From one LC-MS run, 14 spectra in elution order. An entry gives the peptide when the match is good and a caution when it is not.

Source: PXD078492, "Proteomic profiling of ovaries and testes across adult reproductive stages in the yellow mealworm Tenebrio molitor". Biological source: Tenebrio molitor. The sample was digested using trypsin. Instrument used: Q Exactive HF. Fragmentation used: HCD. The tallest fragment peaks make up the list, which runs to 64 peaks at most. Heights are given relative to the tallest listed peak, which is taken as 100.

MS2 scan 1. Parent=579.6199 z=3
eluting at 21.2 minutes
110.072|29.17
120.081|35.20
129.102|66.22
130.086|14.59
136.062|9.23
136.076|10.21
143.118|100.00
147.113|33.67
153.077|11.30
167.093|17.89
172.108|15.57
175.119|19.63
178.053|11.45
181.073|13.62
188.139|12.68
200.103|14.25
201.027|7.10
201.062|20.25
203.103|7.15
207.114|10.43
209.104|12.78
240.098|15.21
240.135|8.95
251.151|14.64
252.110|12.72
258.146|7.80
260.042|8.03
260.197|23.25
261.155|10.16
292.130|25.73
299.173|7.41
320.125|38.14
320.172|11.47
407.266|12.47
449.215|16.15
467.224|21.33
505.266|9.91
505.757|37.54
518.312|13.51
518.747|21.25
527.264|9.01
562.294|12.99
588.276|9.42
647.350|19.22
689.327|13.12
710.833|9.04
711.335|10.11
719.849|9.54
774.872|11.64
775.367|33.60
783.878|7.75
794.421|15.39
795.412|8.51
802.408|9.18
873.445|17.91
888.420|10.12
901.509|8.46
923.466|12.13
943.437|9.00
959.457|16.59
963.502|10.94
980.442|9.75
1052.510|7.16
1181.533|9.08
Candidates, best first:
  (cam)-IQEKEEEFENTRK [90%]
PTMs: carbamidomethylation on the N-terminus; Monoisotopic mass: 1735.8377 Da; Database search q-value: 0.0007; Residues whose order the peaks leave open: E3-K4, N10-R12
Peak annotations: 143.118 [a1], 129.102 [y1-H2O], 120.081 [imm. F], 147.113 [y1], 775.367 [y12-NH3^2+], 647.350 [y5], 794.421 [y6], 130.086 [y1-NH3], 518.312 [y4], 923.466 [y7], 774.872 [y12-H2O^2+], 711.335 [y11-NH3^2+], 719.849 [y11^2+], 1181.533 [y9], 710.833 [y11-H2O^2+], 943.437 [b7], 783.878 [y12^2+], 299.173 [b2], 1052.510 [y8]

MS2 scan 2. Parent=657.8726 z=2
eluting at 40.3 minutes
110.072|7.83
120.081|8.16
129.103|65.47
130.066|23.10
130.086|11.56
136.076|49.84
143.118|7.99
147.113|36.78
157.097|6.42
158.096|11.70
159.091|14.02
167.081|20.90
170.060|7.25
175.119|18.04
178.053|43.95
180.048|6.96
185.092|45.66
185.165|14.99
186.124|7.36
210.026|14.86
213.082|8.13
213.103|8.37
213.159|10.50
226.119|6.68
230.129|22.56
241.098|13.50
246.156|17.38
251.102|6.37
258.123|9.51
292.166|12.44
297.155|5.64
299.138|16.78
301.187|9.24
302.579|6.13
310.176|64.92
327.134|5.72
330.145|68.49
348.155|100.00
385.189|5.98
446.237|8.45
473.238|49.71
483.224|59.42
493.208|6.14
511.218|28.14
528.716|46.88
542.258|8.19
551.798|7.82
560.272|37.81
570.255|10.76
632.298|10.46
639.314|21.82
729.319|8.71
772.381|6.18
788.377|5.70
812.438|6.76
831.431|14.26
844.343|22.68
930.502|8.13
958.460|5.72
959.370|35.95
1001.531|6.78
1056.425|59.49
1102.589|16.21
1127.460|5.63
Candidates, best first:
  LVTAVNDIE(cam)KR [20%]
  LVTAVND(cam)IEKR [15%]
  LVTAVNDIEK(cam)R [5%]
Peak annotations (top candidate): 175.119 [y1], 1102.589 [y9], 185.165 [a2], 831.431 [y6], 213.159 [b2], 930.502 [y7], 551.798 [y9^2+], 1001.531 [y8]

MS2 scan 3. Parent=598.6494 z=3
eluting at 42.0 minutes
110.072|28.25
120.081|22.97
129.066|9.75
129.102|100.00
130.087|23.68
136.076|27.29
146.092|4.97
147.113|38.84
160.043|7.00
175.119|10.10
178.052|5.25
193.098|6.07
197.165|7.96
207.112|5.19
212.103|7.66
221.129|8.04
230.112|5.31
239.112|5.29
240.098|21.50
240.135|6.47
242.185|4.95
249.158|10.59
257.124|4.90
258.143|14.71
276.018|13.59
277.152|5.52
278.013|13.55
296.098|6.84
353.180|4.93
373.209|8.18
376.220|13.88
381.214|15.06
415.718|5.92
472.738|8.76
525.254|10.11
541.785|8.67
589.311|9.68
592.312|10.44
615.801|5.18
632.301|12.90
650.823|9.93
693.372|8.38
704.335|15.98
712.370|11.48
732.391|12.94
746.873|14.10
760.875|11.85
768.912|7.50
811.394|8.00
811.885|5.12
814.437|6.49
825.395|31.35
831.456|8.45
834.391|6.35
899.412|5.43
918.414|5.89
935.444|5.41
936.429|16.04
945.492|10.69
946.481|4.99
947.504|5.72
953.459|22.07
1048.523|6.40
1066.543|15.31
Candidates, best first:
  QQLGQGVHNVGEAVTQK as its M+1 isotope [99%]
PTMs: none; Monoisotopic mass: 1791.9228 Da; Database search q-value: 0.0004; Residues whose order the peaks leave open: G4-V7, G11-V14, T15-Q16
Peak annotations: 129.102 [y1-H2O], 147.113 [y1], 110.072 [imm. H], 130.087 [y1-NH3], 240.098 [b2-NH3], 258.143 [y2-NH3], 376.220 [y3], 732.391 [y7], 712.370 [y14^2+], 945.492 [y9], 592.312 [precursor-H2O^3+], 650.823 [b13-H2O^2+], 472.738 [b9-H2O^2+], 541.785 [y10^2+], 831.456 [y8], 693.372 [b7-H2O], 768.912 [y15^2+], 814.437 [y8-NH3], 415.718 [b8-H2O^2+], 239.112 [b2-H2O], 615.801 [b12-NH3^2+], 353.180 [b3-NH3], 257.124 [b2]

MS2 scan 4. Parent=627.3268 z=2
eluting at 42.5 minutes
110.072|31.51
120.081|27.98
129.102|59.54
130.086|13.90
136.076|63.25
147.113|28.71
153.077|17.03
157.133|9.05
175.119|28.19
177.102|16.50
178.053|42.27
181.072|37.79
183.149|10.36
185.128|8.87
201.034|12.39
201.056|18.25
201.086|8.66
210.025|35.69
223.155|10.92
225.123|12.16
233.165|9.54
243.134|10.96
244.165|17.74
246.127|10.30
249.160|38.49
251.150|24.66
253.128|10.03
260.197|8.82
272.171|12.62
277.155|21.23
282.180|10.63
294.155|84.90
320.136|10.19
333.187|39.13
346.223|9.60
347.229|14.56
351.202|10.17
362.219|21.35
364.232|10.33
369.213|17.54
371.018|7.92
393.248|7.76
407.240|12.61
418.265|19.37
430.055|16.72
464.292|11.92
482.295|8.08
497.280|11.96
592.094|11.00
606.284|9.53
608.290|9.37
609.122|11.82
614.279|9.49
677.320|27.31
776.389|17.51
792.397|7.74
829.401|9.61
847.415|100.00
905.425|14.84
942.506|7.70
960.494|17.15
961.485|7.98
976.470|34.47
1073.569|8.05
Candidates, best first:
  (carb)-HLIPAASTGESK [40%]
Peak annotations: 847.415 [y9], 294.155 [b2], 129.102 [y1-H2O], 181.072 [b1], 110.072 [imm. H], 147.113 [y1], 960.494 [y10], 153.077 [a1], 130.086 [y1-NH3], 407.240 [b3], 282.180 [int(IPA)], 829.401 [y9-H2O], 608.290 [y6]

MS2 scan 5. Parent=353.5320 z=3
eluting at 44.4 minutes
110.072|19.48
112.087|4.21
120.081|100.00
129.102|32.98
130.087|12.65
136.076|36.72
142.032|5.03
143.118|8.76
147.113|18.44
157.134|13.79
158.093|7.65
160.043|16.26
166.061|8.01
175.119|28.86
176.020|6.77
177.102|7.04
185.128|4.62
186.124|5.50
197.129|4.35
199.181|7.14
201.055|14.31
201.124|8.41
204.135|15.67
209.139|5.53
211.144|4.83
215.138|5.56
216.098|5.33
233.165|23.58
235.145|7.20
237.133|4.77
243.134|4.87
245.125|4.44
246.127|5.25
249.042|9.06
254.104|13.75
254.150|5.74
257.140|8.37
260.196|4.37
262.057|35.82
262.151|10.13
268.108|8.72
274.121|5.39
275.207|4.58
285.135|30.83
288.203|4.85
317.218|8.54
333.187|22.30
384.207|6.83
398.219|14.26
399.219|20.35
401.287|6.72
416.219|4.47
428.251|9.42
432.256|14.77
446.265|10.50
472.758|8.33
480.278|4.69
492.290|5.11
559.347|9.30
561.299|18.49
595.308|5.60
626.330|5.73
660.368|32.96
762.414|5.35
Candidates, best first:
  LFHVEVASR as its M+1 isotope [99%]
PTMs: none; Monoisotopic mass: 1056.5716 Da; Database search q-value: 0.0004; Residues whose order the peaks leave open: L1-F2
Peak annotations: 120.081 [imm. F], 660.368 [y6], 285.135 [int(FH)], 175.119 [y1], 233.165 [a2], 333.187 [y3], 399.219 [y7^2+], 110.072 [imm. H], 561.299 [y5], 432.256 [y4], 398.219 [b3], 262.151 [y2], 257.140 [int(FH-CO)], 158.093 [y1-NH3], 626.330 [b5], 209.139 [int(HV-CO)], 237.133 [int(HV)], 245.125 [y2-NH3], 112.087 [imm. R-NH3]

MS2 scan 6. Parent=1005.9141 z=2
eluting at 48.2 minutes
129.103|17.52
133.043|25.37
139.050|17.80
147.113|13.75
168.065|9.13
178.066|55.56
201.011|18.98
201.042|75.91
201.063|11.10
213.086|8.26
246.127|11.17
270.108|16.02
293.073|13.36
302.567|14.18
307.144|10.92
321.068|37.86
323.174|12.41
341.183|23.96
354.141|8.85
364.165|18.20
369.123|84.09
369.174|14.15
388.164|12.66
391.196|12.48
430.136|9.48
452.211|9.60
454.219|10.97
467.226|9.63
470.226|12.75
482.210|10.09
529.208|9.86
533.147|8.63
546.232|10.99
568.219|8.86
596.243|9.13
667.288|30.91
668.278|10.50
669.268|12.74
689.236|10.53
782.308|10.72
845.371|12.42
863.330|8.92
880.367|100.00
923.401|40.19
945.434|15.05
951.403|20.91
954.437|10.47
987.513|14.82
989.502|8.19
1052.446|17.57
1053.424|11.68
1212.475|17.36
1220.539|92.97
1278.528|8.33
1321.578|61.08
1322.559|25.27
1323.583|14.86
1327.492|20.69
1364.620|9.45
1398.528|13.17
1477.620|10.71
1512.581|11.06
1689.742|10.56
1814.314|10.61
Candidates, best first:
  C(cam)C(cam)PDGVTPAEGPNYQGC(cam)K as its M+1 isotope [99%]
PTMs: carbamidomethylation on C1, carbamidomethylation on C2 and carbamidomethylation on C17; Monoisotopic mass: 2008.8077 Da; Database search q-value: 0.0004; Residues whose order the peaks leave open: P3-D4, G5-V6, P8-A9, G11-Q15
Peak annotations: 1220.539 [y11], 1321.578 [y12], 923.401 [y8], 321.068 [b2], 133.043 [a1], 364.165 [y3], 1052.446 [y9], 129.103 [y1-H2O], 270.108 [int(PDG)], 369.174 [int(PDGV)], 147.113 [y1], 293.073 [a2], 470.226 [int(PDGVT)], 845.371 [y16^2+], 307.144 [y2], 1689.742 [y16], 689.236 [b6], 452.211 [int(PAEGP)], 430.136 [int(C(cam)PDG)], 533.147 [b4]

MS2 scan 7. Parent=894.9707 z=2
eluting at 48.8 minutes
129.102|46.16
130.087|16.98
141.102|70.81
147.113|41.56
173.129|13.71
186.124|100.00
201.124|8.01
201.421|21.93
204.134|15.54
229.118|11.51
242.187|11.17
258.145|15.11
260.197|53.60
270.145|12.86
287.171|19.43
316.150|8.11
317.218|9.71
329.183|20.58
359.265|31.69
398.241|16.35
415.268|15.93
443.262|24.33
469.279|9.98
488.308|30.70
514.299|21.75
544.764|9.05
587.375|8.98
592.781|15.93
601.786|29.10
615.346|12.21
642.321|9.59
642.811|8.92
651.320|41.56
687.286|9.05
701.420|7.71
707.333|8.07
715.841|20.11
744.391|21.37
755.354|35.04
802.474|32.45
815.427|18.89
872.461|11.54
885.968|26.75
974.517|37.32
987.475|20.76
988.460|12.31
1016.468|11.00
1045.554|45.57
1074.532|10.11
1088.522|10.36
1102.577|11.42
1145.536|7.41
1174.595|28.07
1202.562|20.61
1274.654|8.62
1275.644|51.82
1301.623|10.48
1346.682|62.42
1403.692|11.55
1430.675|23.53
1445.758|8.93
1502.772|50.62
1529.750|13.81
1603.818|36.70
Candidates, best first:
  (cam)-KTGVATEAGDTNVEVLK [70%]
  K(cam)TGVATEAGDTNVEVLK [20%]
Peak annotations (top candidate): 186.124 [b1], 1346.682 [y13], 260.197 [y2], 1275.644 [y12], 1502.772 [y15], 129.102 [y1-H2O], 1045.554 [y10], 147.113 [y1], 651.320 [b13^2+], 974.517 [y9], 1603.818 [y16], 802.474 [y7], 359.265 [y3], 488.308 [y4], 601.786 [b12^2+], 1174.595 [y11], 885.968 [precursor-H2O^2+], 443.262 [b4], 1430.675 [b14], 514.299 [b5], 744.391 [b7], 987.475 [b10], 1202.562 [b12], 329.183 [int(TGVA)], 715.841 [b14^2+], 287.171 [b2], 815.427 [b8], 130.087 [y1-NH3], 415.268 [a4], 592.781 [b12-H2O^2+], 258.145 [int(TGV)], 1529.750 [b15], 270.145 [b2-NH3], 615.346 [b6], 229.118 [int(VE)], 242.187 [y2-H2O], 1301.623 [b13], 1088.522 [b11], 642.321 [b13-H2O^2+], 544.764 [b11^2+], 587.375 [y5], 1445.758 [y14], 642.811 [b13-NH3^2+], 707.333 [b14-NH3^2+], 201.124 [int(VE-CO)], 701.420 [y6]

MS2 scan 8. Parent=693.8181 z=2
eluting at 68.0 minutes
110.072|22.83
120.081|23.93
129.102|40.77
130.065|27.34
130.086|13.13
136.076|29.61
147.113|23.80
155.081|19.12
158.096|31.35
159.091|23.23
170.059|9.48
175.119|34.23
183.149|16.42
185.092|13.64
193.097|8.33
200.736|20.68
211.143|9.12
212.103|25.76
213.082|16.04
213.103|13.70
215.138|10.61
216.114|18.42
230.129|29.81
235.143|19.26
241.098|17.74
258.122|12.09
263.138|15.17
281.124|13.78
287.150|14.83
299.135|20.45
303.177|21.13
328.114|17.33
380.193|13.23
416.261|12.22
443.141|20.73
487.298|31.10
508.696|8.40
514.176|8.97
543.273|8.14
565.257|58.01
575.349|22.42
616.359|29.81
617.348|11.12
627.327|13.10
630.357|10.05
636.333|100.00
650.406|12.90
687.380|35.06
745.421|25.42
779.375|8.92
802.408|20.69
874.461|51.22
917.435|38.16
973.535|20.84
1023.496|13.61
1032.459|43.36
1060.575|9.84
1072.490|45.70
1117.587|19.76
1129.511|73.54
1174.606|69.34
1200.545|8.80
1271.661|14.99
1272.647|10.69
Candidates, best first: no peptide assigned

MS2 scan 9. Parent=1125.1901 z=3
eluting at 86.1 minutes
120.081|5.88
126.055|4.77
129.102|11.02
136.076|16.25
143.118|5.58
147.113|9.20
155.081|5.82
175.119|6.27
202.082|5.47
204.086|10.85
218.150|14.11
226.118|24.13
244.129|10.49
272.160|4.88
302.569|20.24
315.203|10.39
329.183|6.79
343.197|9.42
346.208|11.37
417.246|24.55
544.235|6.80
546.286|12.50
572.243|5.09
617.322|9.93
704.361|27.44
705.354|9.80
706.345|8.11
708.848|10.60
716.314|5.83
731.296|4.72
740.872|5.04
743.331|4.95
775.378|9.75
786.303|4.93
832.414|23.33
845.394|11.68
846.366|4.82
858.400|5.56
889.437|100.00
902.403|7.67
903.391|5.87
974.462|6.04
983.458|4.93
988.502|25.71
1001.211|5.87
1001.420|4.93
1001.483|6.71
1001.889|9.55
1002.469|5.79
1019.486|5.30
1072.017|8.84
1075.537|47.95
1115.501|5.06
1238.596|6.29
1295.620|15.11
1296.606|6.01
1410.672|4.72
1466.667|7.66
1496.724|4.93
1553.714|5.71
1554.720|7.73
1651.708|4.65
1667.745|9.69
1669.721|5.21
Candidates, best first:
  ATAVSDNGFGVGGGNTQGINSGNGYSVGGASAEAQAK as its M+3 isotope [75%]
  ATAVSDNGFGVGGGN(deam)TQGINSGNGYSVGGASAEAQAK as its M+2 isotope [15%]
Peak annotations (top candidate): 889.437 [y10], 1075.537 [y12], 704.361 [y7], 988.502 [y11], 417.246 [y4], 226.118 [b3-H2O], 832.414 [y9], 136.076 [imm. Y], 1295.620 [y14], 218.150 [y2], 546.286 [y5], 346.208 [y3], 129.102 [y1-H2O], 244.129 [b3], 315.203 [a4], 617.322 [y6], 1667.745 [y18], 343.197 [b4], 147.113 [y1], 1554.720 [y17 isotope], 902.403 [b10-H2O], 329.183 [y3-NH3], 1238.596 [y13], 974.462 [y21-H2O^2+], 120.081 [imm. F], 903.391 [b10-NH3], 716.314 [b8], 155.081 [b2-H2O], 1553.714 [y17], 202.082 [int(NS)], 1019.486 [b11], 1115.501 [b13-H2O], 983.458 [y21^2+], 272.160 [int(TAV)], 846.366 [b9-NH3]

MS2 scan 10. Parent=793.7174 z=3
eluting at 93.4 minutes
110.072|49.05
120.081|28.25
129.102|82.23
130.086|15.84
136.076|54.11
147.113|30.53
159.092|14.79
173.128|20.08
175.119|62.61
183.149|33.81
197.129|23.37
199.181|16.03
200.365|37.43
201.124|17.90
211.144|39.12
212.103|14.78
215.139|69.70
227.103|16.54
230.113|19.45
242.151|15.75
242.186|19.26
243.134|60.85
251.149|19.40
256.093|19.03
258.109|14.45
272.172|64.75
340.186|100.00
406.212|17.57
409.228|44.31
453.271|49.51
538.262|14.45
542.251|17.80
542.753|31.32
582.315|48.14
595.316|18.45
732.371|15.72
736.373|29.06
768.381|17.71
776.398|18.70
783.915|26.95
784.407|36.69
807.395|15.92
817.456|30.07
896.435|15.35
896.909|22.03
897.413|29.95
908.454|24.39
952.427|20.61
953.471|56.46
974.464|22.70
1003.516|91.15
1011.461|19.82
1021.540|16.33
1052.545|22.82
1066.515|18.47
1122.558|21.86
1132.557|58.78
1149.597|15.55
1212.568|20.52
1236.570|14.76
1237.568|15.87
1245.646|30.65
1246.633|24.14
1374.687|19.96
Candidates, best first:
  ELITQGEQELFDNQHWHPR as its M+2 isotope [99%]
PTMs: none; Monoisotopic mass: 2376.1247 Da; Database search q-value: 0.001; Residues whose order the peaks leave open: E1-L2, T4-Q5, G6-L10, F11-D12, N13-Q14
Peak annotations: 215.139 [a2], 272.172 [y2], 175.119 [y1], 243.134 [b2], 110.072 [imm. H], 409.228 [y3], 897.413 [y14^2+ isotope], 120.081 [imm. F], 974.464 [y7], 896.909 [y14^2+], 952.427 [y15-NH3^2+], 1011.461 [y16^2+], 595.316 [y4], 1237.568 [y9 isotope], 732.371 [y5], 159.092 [imm. W], 1236.570 [y9]

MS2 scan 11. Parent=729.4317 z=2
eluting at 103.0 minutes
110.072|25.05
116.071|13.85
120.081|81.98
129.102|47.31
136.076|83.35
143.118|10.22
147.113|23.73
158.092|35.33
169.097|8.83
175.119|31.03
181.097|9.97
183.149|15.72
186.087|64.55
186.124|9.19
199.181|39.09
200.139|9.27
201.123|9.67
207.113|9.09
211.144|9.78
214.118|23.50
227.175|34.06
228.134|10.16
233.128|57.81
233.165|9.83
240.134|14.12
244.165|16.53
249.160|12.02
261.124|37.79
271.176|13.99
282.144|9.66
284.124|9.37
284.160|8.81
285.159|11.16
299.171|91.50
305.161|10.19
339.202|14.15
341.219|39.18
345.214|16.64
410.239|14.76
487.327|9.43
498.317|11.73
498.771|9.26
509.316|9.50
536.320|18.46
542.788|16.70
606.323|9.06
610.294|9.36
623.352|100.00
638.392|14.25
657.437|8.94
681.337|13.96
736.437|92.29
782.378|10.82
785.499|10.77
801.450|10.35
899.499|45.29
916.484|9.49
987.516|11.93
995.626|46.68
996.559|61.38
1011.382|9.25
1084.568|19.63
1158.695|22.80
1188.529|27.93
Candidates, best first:
  NAIYPIQAVNILK as its M+1 isotope [99%]
PTMs: none; Monoisotopic mass: 1455.8449 Da; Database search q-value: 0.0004; Residues whose order the peaks leave open: N1-A2, P5-I6, A8-V9
Peak annotations: 623.352 [int(PIQAVN)], 299.171 [b3], 136.076 [imm. Y], 186.087 [b2], 129.102 [y1-H2O], 995.626 [y9], 341.219 [int(NIL)], 158.092 [a2], 147.113 [y1], 1158.695 [y10], 1084.568 [b10], 410.239 [int(PIQA)], 339.202 [int(PIQ)], 271.176 [a3], 498.317 [y9^2+], 285.159 [int(AVN)], 785.499 [y7], 282.144 [b3-NH3], 487.327 [y4], 657.437 [y6]

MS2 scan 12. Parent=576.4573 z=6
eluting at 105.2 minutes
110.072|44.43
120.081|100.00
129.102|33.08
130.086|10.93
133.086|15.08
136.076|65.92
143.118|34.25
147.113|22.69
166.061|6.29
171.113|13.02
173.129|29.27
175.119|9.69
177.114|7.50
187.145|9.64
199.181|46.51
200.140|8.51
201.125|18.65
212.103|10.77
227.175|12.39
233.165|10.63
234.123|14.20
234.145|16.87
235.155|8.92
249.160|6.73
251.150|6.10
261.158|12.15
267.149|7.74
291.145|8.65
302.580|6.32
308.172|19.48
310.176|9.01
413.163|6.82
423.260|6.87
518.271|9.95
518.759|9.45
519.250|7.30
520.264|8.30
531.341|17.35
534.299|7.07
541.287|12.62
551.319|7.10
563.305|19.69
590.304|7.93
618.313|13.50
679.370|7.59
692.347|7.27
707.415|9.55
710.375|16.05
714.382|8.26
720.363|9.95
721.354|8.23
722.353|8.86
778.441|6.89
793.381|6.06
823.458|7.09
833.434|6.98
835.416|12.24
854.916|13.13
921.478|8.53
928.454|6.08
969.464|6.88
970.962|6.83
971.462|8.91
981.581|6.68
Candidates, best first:
  LIPNIQHMLSDIHSYLNEDHIHTREPDSK as its M+1 isotope [60%]
Peak annotations: 136.076 [imm. Y], 199.181 [a2], 110.072 [imm. H], 129.102 [y1-H2O], 147.113 [y1], 234.145 [y2], 227.175 [b2], 130.086 [y1-NH3], 971.462 [y16^2+ isotope], 590.304 [int(PNIQH)], 679.370 [b12-H2O^2+], 970.962 [y16^2+]

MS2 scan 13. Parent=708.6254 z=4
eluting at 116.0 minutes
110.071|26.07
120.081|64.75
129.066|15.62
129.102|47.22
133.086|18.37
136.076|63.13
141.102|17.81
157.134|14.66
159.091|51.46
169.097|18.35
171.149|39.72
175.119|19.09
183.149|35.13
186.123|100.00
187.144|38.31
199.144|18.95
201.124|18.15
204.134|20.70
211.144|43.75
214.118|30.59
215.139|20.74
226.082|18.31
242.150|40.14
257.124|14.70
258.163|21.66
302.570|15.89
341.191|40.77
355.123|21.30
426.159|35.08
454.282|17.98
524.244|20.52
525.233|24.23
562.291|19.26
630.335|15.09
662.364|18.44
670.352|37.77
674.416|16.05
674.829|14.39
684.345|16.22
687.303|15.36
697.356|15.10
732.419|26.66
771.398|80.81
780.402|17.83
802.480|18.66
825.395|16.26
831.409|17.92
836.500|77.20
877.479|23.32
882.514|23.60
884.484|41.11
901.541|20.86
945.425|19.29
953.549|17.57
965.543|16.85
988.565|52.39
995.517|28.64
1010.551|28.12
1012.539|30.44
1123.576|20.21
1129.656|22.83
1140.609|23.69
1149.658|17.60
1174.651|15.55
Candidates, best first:
  QNEAVYKEYIQPLIQQLTSELHGK as its M+2 isotope [90%]
PTMs: none; Monoisotopic mass: 2828.4709 Da; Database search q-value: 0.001; Residues whose order the peaks leave open: Q1-Q11, P12-I14, S19-E20, G23-K24
Peak annotations: 186.123 [y2-H2O], 771.398 [y7], 136.076 [imm. Y], 129.102 [y1-H2O], 884.484 [y8], 341.191 [y3], 670.352 [y6], 426.159 [b4-NH3], 1012.539 [y9], 995.517 [y9-NH3], 732.419 [y13^2+], 110.071 [imm. H], 525.233 [b5-NH3], 1140.609 [y10], 355.123 [b3-NH3], 204.134 [y2], 524.244 [b5-H2O], 1123.576 [y10-NH3], 945.425 [b8-NH3], 562.291 [y10-NH3^2+], 226.082 [b2-NH3], 454.282 [y4], 780.402 [b13-NH3^2+], 687.303 [b6-H2O], 674.829 [b11-H2O^2+]

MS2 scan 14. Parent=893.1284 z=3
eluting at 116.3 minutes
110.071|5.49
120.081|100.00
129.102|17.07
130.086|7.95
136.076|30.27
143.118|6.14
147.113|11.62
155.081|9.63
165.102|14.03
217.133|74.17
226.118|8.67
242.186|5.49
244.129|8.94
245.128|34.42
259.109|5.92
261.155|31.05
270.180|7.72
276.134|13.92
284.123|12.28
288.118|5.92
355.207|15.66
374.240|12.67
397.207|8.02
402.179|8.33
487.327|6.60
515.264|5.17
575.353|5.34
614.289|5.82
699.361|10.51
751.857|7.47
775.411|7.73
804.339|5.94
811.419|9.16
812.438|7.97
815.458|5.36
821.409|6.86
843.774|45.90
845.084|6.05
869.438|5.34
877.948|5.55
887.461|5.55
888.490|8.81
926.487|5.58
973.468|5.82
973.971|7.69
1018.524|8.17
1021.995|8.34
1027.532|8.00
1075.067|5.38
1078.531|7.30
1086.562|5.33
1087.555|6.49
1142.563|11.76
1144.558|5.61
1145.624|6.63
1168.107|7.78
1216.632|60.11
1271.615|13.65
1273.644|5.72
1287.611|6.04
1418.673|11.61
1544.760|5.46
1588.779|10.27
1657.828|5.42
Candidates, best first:
  FPPGELYEDVIRDGTVLC(cam)QLINK as its M+1 isotope [99%]
PTMs: carbamidomethylation on C18; Monoisotopic mass: 2675.3629 Da; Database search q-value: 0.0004; Residues whose order the peaks leave open: G4-E5, Y7-D13, T15-V16, C18-Q19
Peak annotations: 120.081 [imm. F], 217.133 [a2], 1216.632 [y21^2+], 843.774 [y22^3+], 245.128 [b2], 261.155 [y2], 136.076 [imm. Y], 129.102 [y1-H2O], 374.240 [y3], 284.123 [int(PGE)], 147.113 [y1], 1588.779 [b14], 155.081 [int(PG)], 811.419 [y21^3+], 244.129 [y2-NH3], 888.490 [y7], 402.179 [int(LC(cam)Q)], 1018.524 [y17^2+], 397.207 [int(PGEL)], 130.086 [y1-NH3], 1168.107 [y20^2+], 775.411 [y6], 1145.624 [y10], 487.327 [y4], 1075.067 [y18^2+], 515.264 [int(LC(cam)QL)]